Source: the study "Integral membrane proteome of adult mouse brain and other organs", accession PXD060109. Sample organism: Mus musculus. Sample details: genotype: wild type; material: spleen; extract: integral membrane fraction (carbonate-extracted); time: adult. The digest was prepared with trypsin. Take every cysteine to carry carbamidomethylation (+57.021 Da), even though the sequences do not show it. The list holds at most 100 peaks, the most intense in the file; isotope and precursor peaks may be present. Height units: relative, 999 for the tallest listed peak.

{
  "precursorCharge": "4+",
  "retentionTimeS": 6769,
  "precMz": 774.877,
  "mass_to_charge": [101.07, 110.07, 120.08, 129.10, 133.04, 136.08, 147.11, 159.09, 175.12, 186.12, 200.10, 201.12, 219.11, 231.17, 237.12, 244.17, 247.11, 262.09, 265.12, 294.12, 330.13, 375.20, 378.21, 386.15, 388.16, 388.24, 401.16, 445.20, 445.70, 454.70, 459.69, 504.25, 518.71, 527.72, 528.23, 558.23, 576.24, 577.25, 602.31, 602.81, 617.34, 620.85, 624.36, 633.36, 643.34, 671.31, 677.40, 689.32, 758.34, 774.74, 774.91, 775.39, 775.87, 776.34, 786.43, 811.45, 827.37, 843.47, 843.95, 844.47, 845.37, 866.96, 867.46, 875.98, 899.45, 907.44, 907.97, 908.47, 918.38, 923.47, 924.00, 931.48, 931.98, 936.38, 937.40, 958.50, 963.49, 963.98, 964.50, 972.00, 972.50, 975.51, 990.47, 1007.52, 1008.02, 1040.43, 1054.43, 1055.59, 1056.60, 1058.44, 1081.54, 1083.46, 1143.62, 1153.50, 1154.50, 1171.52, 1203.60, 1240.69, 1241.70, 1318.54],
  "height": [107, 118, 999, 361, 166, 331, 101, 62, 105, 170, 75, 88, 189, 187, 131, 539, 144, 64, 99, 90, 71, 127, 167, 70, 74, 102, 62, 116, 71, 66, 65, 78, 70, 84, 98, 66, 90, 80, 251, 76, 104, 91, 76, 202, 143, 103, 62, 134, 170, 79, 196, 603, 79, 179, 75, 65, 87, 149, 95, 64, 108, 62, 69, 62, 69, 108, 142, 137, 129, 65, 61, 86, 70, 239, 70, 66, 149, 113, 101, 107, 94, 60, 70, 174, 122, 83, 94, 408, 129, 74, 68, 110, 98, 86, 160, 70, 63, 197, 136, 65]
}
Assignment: YSHTSLSCFAQENM[Oxidation]AIGKPDLIIEMPK [0.99]
Mods: oxidation on M14; Bonds covered: 16 of 26; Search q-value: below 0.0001; Protein's organism: Mus musculus
Annotation: Imm-Q at 101.07, Imm-H at 110.07, Imm-F at 120.08, y1-H2O at 129.10, Imm-C(cam) at 133.04, Imm-Y at 136.08, y1 at 147.11, GK internal at 186.12, AQ internal at 200.10, SL internal at 201.12, FA internal at 219.11, y2 at 244.17, NM[Oxidation] internal at 262.09, y3 at 375.20, b3 at 388.16, b8-H2O++ at 459.69, y4 at 504.25, b5-H2O at 558.23, b5 at 576.24, y5 at 617.34, y11++ at 620.85, b6-H2O at 671.31, y12++ at 677.40, b6 at 689.32, b7-H2O at 758.34, y14++ at 786.43, y16-CH4SO++ at 875.98, y16-NH3++ at 899.45, y16++ at 907.97, y16++ 13C at 908.47, b8-H2O at 918.38, b8 at 936.38, y17-NH3++ at 963.49, y17++ at 972.00, y17++ 13C at 972.50, y18++ at 1007.52, y18++ 13C at 1008.02, y9 at 1055.59, y9 13C at 1056.60, b9 at 1083.46, b10 at 1154.50, y11 at 1240.69, y11 13C at 1241.70